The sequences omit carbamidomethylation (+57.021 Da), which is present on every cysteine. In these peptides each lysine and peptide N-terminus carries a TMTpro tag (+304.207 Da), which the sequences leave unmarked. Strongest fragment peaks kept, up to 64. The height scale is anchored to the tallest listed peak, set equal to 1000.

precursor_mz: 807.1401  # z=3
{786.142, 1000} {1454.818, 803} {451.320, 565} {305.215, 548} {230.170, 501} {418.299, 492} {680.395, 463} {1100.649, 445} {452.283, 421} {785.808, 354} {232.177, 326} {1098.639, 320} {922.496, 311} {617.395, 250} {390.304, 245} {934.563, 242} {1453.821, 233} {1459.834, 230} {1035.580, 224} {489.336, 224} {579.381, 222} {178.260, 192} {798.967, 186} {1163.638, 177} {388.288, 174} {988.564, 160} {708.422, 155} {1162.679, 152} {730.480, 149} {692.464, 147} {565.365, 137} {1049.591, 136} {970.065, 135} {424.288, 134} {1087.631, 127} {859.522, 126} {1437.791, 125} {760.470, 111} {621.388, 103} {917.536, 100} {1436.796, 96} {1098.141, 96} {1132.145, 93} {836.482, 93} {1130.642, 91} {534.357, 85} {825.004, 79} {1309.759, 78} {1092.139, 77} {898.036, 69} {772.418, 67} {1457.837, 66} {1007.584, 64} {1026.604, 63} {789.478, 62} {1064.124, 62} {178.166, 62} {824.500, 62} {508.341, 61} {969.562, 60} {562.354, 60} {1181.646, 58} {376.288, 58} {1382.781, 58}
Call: IAQLEEVKQSSM[Oxidation]K
Probability: 0.99
Modifications: oxidation on M12
Intensity explained: 32%
Bonds covered: 10 of 12
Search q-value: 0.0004
Source protein: ATP synthase peripheral stalk subunit b, mitochondrial (Atp5pb, Q9CQQ7)
Precursor neutral mass: 2418.398 Da
Stretches of unproven order: S10-M12
Identified fragments:
- 305.215: whole tag
- 390.304: a1+
- 418.299: b1+
- 451.320: y1+
- 489.336: b2+
- 534.357: y2-CH4SO+
- 617.395: b3+
- 621.388: y3-CH4SO+
- 708.422: y4-CH4SO+
- 730.480: b4+
- 760.470: b8++
- 772.418: y4+
- 785.808: precursor-CH4SO+++
- 789.478: internal EVKQ
- 824.500: b9++
- 825.004: b9++ 13C
- 836.482: y5-CH4SO+
- 859.522: b5+
- 988.564: b6+
- 1087.631: b7+
Likely co-fragmented peptide: FLDQNLQK, 2+, precursor 807.48. Ions: b2+ 565.365, y2+ 579.381, b3+ 680.395, y3+ 692.464, b5+ 922.496, y5+ 934.563, b6+ 1035.580, y6+ 1049.591, y7+ 1162.679, b7+ 1163.638

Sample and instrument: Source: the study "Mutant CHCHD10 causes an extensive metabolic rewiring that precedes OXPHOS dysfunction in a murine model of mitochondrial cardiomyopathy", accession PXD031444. The sample under study is from Mus musculus. Sample details: material: heart. Digestion enzyme: trypsin. Spectra from Orbitrap Fusion Lumos, fragmentation method HCD.